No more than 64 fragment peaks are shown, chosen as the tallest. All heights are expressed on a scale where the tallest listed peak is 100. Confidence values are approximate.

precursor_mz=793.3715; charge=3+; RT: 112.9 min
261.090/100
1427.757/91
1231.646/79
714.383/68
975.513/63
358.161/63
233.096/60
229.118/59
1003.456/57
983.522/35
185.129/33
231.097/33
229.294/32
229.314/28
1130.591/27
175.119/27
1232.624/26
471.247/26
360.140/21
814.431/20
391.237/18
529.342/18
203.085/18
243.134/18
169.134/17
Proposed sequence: METEEMAEPVTFSTEHLLQR
Estimated probability: 90%
Alternatives: nothing close
Modifications: none; Monoisotopic mass: 2377.0930 Da; Mass error: -0.1 ppm; Intensity explained: 58%; Protein match: COP9 signalosome complex subunit 6 (csn-6, Q95PZ0); Location: 65-84
Fragment matches: b2 at 261.090, y12 at 1427.757, y10 at 1231.646, y12++ at 714.383, a2 at 233.096, y8 at 983.522, internal ET at 231.097, y9 at 1130.591, y1 at 175.119, internal ETE at 360.140, y14++ at 814.431, y4 at 529.342, internal MA at 203.085

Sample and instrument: Taxon: Caenorhabditis elegans. The sample: material: whole animals, neuronal proteins labelled by TurboID; genotype: pan-neuronal pkc-1(A160E) gain of function; pan-neuronal TurboID; time: young adult; extract: streptavidin-enriched proteins, total peptides. Proteins were cut into peptides with trypsin. Mass spectrometer: Q Exactive HF. Fragmentation method: HCD.